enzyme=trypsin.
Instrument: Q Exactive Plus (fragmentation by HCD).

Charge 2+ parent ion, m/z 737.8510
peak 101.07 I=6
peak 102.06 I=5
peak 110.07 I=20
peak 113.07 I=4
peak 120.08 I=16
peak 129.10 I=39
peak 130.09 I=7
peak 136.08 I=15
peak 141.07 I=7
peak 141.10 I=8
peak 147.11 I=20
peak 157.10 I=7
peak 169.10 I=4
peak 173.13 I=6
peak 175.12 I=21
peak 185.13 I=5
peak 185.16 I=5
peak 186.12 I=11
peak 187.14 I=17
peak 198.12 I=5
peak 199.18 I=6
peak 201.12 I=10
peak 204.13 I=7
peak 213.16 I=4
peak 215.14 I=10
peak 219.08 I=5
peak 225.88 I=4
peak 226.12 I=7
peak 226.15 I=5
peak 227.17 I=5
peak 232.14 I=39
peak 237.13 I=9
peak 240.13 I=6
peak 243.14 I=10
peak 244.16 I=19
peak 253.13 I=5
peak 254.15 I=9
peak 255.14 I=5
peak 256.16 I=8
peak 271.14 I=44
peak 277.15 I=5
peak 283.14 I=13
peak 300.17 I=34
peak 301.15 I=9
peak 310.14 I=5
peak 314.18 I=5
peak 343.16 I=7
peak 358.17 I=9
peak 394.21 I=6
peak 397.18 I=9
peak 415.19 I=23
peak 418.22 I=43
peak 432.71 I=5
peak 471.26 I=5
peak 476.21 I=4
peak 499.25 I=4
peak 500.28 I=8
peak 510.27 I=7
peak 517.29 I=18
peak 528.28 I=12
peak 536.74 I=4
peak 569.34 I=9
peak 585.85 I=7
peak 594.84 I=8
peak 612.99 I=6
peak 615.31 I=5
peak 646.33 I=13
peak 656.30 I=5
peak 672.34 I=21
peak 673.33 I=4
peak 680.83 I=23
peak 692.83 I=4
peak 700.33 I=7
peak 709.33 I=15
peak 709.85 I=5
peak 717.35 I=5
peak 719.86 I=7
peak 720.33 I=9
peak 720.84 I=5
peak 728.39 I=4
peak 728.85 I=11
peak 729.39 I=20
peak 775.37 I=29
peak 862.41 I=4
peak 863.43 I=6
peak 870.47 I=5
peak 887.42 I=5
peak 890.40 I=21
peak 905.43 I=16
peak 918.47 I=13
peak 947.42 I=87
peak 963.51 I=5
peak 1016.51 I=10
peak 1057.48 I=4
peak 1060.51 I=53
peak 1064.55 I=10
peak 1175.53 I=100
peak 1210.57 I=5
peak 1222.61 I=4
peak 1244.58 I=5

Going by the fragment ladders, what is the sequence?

The precursor appears at m/z 737.8510 with charge 2+; its neutral mass is 1473.687 Da.

y ladder (C-terminus first), start = water + proton (19.018):
y1 175.12: +156.10 = R
y2 232.14: +57.02 = G
y3 418.22: +186.08 = W
y4 517.29: +99.07 = V
y5 646.33: +129.04 = E
y6 775.37: +129.04 = E
y7 890.40: +115.03 = D
y8 947.42: +57.02 = G
y9 1060.51: +113.09 = L/I
y10 1175.53: +115.02 = D
The whole peptide (MH+) lies 299.16 above the last y ion, matching tentatively L/I + W, order unknown

The b series is read from the N-terminus and starts from a proton (1.007):
b2 300.17: +299.16 = tentatively L/I + W, order unknown
b3 415.19: +115.02 = D
b4 528.28: +113.09 = L/I
b6 700.33: +172.05 = tentatively D + G, order unknown
b? 1057.48: +357.15 = an unassigned stretch
Mass difference, last b ion to MH+ minus H2O: 399.20 = an unassigned stretch

From these steps alone: [299.16 Da]DLGDEEVWGR. I and L are not distinguished.

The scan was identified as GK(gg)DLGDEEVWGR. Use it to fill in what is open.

299.16: GK(gg), 299.159 by calculation
Total: 1473.685 Da calculated, 1473.687 Da from the precursor.

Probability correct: 99%
Peak labels:
* 1175.53 = y10
* 947.42 = y8
* 1060.51 = y9
* 418.22 = y3
* 232.14 = y2
* 300.17 = b2
* 775.37 = y6
* 415.19 = b3
* 175.12 = y1
* 890.40 = y7
* 517.29 = y4
* 709.33 = y11^2
* 646.33 = y5
* 283.14 = b2-NH3
* 528.28 = b4
* 728.85 = parent-H2O^2
* 397.18 = b3-H2O
* 358.17 = int K(gg)D
* 500.28 = a4
* 700.33 = b6
* 510.27 = b4-H2O
* 471.26 = int K(gg)DL
* 102.06 = E immonium
* 1057.48 = b9